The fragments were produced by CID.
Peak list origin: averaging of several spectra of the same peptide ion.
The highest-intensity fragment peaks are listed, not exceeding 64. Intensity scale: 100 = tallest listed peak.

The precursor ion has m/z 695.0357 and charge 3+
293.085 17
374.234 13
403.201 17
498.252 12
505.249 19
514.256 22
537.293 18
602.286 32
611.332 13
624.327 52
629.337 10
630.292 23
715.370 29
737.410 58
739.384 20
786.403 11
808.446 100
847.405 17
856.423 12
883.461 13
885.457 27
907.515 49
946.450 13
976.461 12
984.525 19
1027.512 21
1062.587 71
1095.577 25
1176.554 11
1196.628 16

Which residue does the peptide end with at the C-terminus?
Lysine, i.e. K.

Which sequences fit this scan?
MVATAQIATTGMVALSYVQK
Match probability: 0.99

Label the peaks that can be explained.
ion	m/z
y3+	374.23
b4+	403.20
y4+	537.29
b6+	602.29
y5+	624.33
b7+	715.37
y6+	737.41
b8+	786.40
y7+	808.45
y8+	907.52
b11-H2O+	1027.51
y10+	1095.58
b12+	1176.55
y11+	1196.63